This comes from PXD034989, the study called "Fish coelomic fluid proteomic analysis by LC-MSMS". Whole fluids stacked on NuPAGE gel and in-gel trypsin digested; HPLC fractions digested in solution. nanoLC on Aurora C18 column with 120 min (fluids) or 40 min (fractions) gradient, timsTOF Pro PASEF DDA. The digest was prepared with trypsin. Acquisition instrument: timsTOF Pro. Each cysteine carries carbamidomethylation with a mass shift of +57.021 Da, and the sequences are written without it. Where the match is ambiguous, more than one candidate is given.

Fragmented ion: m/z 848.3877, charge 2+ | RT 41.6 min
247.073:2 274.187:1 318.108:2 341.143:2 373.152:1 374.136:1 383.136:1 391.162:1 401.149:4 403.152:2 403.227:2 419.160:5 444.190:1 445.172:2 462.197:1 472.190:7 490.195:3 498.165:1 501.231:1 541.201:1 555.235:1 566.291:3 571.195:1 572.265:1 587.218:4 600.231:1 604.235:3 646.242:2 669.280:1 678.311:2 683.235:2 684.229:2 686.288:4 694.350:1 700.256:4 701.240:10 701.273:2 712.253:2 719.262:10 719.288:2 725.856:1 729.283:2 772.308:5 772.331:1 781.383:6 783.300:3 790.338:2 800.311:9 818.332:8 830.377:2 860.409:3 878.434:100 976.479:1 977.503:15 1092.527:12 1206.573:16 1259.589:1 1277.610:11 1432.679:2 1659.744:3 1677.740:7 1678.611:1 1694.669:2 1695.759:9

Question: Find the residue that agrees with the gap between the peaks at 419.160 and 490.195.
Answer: The gap comes to 71.035. The residue that fits is alanine (A), residue mass 71.037.

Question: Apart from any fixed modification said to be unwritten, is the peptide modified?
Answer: No, none.

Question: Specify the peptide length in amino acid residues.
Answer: The peptide is 15 residues long.

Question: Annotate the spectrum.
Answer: 274.187: y2 +VR; 403.227: y3 +E; 566.291: y4 +Y; 694.350: y5 +Q; 781.383: y6 +S; 878.434: y7 +P; 977.503: y8 +V; 1092.527: y9 +D; 1206.573: y10 +N; 1277.610: y11 +A; 247.073: b2 +MD; 318.108: b3 +A; 419.160: b4 +T; 490.195: b5 +A; 604.235: b6 +N; 719.262: b7 +D; 818.332: b8 +V; 1259.589: y11-H2O; 1432.679: y13-NH3; 401.149: b4-H2O; 472.190: b5-H2O; 587.218: b6-NH3; 800.311: b8-H2O; 391.162: a4; 462.197: a5; 790.338: a8; 1695.759: prec

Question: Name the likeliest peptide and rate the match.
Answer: MDATANDVPSQYEVR [almost certain]

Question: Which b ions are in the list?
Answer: b2, b3, b4, b5, b6, b7 and b8.